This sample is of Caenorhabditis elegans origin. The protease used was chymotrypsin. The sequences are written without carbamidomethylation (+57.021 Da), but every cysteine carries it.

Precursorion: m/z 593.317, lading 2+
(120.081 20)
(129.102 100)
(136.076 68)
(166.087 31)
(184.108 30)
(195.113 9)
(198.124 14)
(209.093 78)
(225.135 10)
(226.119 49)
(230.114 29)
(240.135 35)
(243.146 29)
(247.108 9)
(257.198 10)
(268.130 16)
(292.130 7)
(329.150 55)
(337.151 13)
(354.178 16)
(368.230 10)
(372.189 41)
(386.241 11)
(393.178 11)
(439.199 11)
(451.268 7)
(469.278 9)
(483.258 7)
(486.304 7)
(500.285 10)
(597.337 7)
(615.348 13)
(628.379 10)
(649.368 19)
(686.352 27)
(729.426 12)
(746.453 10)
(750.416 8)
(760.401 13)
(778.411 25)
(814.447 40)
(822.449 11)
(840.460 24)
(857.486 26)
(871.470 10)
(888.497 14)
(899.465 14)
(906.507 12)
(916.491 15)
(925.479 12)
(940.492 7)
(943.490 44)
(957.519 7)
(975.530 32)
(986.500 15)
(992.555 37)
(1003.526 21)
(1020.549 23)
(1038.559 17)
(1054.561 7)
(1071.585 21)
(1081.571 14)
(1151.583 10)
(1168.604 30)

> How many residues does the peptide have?
Peptide length = 9 residues.

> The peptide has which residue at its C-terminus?
Phenylalanine [F].

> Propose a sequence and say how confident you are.
NKEKKTQYF - almost certain

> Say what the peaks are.
166.087	y1
329.150	y2
686.352	y5
814.447	y6
943.490	y7
1071.585	y8
243.146	b2
372.189	b3
500.285	b4
628.379	b5
729.426	b6
857.486	b7
1020.549	b8
439.199	y3-18
925.479	y7-18
1054.561	y8-17
225.135	b2-18
226.119	b2-17
354.178	b3-18
483.258	b4-17
840.460	b7-17
1003.526	b8-17
992.555	a8
230.114	internal TQ
257.198	internal KK
292.130	internal QY
368.230	internal KEK-18
386.241	internal KEK
393.178	internal TQY
486.304	internal KKTQ
120.081	imm(F)
136.076	imm(Y)

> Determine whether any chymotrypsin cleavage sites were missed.
It contains 1, located after Y8.

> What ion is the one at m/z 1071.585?
The peak at m/z 1071.585 is the ion y8, which here means the last 8 residues (KEKKTQYF), charge 1+.

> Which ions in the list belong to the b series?
b2, b3, b4, b5, b6, b7 and b8.